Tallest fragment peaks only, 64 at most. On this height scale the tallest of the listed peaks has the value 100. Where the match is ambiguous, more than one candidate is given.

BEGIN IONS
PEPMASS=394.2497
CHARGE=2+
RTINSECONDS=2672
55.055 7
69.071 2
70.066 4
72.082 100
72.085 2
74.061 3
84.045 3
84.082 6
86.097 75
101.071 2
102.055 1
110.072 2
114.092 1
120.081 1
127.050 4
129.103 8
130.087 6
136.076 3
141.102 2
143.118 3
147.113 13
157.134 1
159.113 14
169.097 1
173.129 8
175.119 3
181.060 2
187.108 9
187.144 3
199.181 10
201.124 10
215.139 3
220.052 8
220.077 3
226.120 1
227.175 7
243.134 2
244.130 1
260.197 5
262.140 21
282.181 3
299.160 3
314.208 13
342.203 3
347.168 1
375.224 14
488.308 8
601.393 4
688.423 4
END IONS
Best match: VSLLIDK
Est. probability: 99%
Elemental formula: C36H66N8O11 | Theoretical neutral mass: 786.4851 Da | Error: -0.3 ppm | Explained intensity: 81% | Bond coverage: 6 of 6 | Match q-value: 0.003 | Neutral mass: 786.485 Da | Order not fixed by the main ion series: none
Peaks accounted for:
- 72.082: imm(V)
- 84.082: imm(K-NH3)
- 86.097: imm(L/I)
- 129.103: y1-H2O
- 130.087: y1-NH3
- 147.113: y1
- 159.113: a2
- 169.097: b2-H2O
- 173.129: SL-CO internal
- 187.108: b2
- 199.181: LL-CO internal
- 201.124: SL internal
- 227.175: LL internal
- 244.130: y2-H2O
- 262.140: y2
- 282.181: b3-H2O
- 314.208: SLL internal
- 342.203: LID internal
- 375.224: y3
- 488.308: y4
- 601.393: y5
- 688.423: y6

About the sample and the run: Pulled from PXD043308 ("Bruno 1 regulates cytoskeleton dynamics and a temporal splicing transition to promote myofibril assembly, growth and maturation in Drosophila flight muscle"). Organism of origin: Drosophila melanogaster. Sample details: material: flight muscle. Proteolytic enzyme: trypsin. Recorded with HCD fragmentation (instrument: Q Exactive HF).